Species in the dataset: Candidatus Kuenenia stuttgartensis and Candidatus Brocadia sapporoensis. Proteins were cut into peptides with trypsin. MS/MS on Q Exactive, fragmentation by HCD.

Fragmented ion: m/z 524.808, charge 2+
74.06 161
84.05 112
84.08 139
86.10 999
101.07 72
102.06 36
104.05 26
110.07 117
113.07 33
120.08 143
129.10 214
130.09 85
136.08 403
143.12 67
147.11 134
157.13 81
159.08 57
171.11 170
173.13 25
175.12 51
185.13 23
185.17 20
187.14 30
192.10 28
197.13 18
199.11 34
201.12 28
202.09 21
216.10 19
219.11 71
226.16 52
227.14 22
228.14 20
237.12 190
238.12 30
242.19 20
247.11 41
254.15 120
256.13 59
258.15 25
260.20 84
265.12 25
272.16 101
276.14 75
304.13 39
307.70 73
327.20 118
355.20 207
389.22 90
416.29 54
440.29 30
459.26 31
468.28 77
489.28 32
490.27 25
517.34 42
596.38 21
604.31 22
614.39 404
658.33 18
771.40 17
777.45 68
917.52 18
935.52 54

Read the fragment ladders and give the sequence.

The precursor m/z of 524.808 at charge 2+ translates to a neutral mass of 1047.601 Da.

y series, C-terminal residue first, counted from water plus a proton (19.018):
y1 147.11: +128.09 = K
y2 260.20: +113.09 = L/I
y(n) 416.29: +156.09 = possibly R, or G + V
y(n) 517.34: +101.05 = T
y(n) 614.39: +97.05 = P
y(n) 777.45: +163.06 = Y
y(n) 935.52: +158.07 = possibly A + S, or G + T
Interval from the last y ion to the full peptide (MH+): 113.09 = L/I

Starting from a proton (1.007), the b series reads from the N-terminus:
b2 171.11: +170.10 = possibly A + V, or G + L/I
b3 272.16: +101.05 = T

Between the cleavages of b 171.11 and y 935.52, by the precursor mass: 57.01 = G

These singly charged ions give only part of the sequence: LGTYPT[156.09 Da]LK. Any L could be I.

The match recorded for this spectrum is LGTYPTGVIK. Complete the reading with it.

- GV: calculated 156.090, observed 156.09
Whole peptide: calculated 1047.596 Da, measured 1047.601.

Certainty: 99%
Annotation: 74.06 [imm(T)], 84.08 [imm(K-NH3)], 86.10 [imm(L/I)], 129.10 [y1-H2O], 130.09 [y1-NH3], 136.08 [imm(Y)], 143.12 [a2], 147.11 [y1], 159.08 [internal-GT], 171.11 [b2], 199.11 [internal-PT], 237.12 [internal-TY-CO], 242.19 [y2-H2O], 247.11 [internal-TY-H2O], 254.15 [b3-H2O], 256.13 [internal-PTG], 258.15 [internal-TGV], 260.20 [y2], 265.12 [internal-TY], 272.16 [b3], 307.70 [y6^2+], 355.20 [internal-PTGV], 416.29 [y4], 459.26 [y9-H2O^2+], 468.28 [internal-PTGVI], 517.34 [y5], 596.38 [y6-H2O], 614.39 [y6], 771.40 [b8-H2O], 777.45 [y7], 917.52 [y9-H2O], 935.52 [y9]